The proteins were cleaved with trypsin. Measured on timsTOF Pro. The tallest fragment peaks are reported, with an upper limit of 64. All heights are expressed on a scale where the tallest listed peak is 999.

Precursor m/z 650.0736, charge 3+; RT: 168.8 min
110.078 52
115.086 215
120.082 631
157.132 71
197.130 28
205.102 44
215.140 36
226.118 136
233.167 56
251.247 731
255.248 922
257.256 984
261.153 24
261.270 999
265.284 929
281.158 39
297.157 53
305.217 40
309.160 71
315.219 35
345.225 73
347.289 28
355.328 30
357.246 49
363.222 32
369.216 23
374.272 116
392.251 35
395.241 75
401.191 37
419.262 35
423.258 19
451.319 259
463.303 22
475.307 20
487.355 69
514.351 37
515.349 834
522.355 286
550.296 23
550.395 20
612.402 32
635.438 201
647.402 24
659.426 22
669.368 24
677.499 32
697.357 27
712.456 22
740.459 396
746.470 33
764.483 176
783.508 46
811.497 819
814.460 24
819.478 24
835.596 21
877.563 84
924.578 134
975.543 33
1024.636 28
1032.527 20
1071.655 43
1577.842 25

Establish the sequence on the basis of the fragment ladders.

The precursor ion at m/z 650.0736 carries charge 3+, so its neutral mass is 1947.199 Da.

Reading from the C-terminal end, the y series starts at water plus a proton (19.018):
y1 451.319: +432.301 = K(+304.21)
y2 522.355: +71.036 = A
y3 635.438: +113.083 = L/I
y4 764.483: +129.045 = E
y5 877.563: +113.080 = L/I
y6 1024.636: +147.073 = F
How far from the last y ion to MH+? 923.57 = an open gap

We read the b series from the N-terminus, starting from a proton (1.007):
b2 515.349: +514.342 = possibly L/I + P, after taking off the terminal +304.21
b3 612.402: +97.053 = P
b4 740.459: +128.057 = Q
b5 811.497: +71.038 = A
b6 924.578: +113.081 = L/I
b7 1071.655: +147.077 = F

So far the sequence reads [514.342 Da]PQALFLELAK(+304.21), with masses in place of the unread parts. L stands for leucine or isoleucine, which have the same mass.

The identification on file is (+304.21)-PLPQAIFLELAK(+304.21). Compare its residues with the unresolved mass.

514.342: (+304.21)-PL, 514.344 by calculation
The peptide's calculated mass is 1947.205 Da.

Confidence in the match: 99%
Peak annotations: immonium F (120.082) | internal PQA (297.157) | a1 (374.272) | y1 (451.319) | a2 (487.355) | b2 (515.349) | y2 (522.355) | b3 (612.402) | y3 (635.438) | b4 (740.459) | y4-H2O (746.470) | y4 (764.483) | b5 (811.497) | y5 (877.563) | b6 (924.578) | y6 (1024.636) | b7 (1071.655)